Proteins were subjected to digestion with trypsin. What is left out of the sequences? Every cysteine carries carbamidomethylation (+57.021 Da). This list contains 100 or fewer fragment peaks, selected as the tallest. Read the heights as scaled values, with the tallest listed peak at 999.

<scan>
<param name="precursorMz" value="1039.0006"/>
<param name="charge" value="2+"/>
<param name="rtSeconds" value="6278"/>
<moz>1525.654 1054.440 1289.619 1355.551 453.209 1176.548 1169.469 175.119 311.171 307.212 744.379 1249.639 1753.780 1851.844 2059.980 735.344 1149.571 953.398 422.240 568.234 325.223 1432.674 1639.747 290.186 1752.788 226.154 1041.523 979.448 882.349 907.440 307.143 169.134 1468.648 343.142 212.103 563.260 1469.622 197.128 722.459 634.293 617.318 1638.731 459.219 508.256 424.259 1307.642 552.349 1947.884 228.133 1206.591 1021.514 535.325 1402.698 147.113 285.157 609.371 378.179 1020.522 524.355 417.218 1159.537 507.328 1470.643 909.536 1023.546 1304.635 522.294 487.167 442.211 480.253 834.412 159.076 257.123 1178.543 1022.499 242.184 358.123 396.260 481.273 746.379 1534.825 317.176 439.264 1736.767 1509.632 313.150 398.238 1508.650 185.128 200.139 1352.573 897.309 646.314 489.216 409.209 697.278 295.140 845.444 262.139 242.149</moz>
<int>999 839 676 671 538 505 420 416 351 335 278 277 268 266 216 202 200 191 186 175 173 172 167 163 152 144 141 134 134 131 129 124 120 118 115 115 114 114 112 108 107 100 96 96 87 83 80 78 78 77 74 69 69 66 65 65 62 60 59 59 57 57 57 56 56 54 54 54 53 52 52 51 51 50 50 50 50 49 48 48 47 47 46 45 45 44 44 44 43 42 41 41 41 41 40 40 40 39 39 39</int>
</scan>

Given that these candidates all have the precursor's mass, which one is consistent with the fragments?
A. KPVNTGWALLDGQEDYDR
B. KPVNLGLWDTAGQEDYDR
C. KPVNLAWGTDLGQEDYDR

B fits best. The counts of b and y ions that match are 11 for A, 21 for B and 13 for C.

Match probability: 99%
Interpreted peaks:
internal PV-CO 169.134
y1 175.119
internal PV 197.128
internal NL-CO 200.139
b2 226.154
internal NL 228.133
internal AGQ 257.123
internal NLG 285.157
b3-H2O 307.212
internal PVN 311.171
b3 325.223
internal NLGL 398.238
b4-NH3 422.240
b4 439.264
y3 453.209
internal PVNLG 481.273
a5 524.355
b5-NH3 535.325
b5 552.349
y4 568.234
b6 609.371
y5 697.278
b7 722.459
b14-H2O^2 746.379
y7 882.349
y8 953.398
b9 1023.546
y9 1054.440
y10 1169.469
y11 1355.551
y12 1468.648
y13 1525.654
y14 1638.731
y14 M+1 1639.747
y15 1752.788
y15 M+1 1753.780
y16 1851.844